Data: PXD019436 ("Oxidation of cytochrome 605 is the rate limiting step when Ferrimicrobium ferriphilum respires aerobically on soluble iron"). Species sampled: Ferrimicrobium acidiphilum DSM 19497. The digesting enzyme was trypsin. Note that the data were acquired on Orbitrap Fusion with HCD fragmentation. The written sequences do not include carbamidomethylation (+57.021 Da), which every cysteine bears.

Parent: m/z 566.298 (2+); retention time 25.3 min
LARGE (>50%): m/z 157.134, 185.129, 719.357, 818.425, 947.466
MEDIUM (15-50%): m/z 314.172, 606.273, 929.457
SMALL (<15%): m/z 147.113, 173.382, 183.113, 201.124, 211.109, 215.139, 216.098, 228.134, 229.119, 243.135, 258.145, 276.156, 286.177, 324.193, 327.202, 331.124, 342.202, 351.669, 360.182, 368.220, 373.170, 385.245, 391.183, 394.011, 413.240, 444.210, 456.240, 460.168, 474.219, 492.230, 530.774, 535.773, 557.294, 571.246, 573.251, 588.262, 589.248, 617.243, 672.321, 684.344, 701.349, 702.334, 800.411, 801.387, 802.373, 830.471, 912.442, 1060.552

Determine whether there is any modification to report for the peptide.
None to report.

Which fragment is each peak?
y1 +K = 147.113, y2 +E = 276.156, y3 +D = 391.183, y4 +T = 492.230, y5 +N = 606.273, y6 +I = 719.357, y6²⁺ = 360.182, y7 +V = 818.425, y8 +E = 947.466, y9 +L = 1060.552, b2 +AL = 185.129, b3 +E = 314.172, b4 +V = 413.240, y2-H2O = 258.145, y3-H2O = 373.170, y4-H2O = 474.219, y5-H2O = 588.262, y5-NH3 = 589.248, y6-H2O = 701.349, y6-NH3 = 702.334, y6-NH3²⁺ = 351.669, y7-H2O = 800.411, y8-H2O = 929.457, a2 = 157.134, a3 = 286.177, a4 = 385.245, prec-H2O²⁺ = 557.294, EV-CO internal = 201.124, EV-H2O internal = 211.109, LE-CO internal = 215.139, NT internal = 216.098, IN internal = 228.134, EV internal = 229.119, LE internal = 243.135, LEV-H2O internal = 324.193, VIN internal = 327.202, NTD internal = 331.124, LEV internal = 342.202, INTD internal = 444.210, NTDE internal = 460.168

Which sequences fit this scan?
ALEVINTDEK [99%]

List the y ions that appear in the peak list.
y1, y2, y3, y4, y5, y6, y7, y8 and y9.

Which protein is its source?
Succinate--CoA ligase [ADP-forming] subunit beta (sucC, A0A0D8FTE7), residues 293 to 302.

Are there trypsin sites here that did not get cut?
Count: 0.

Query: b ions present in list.
b2, b3 and b4.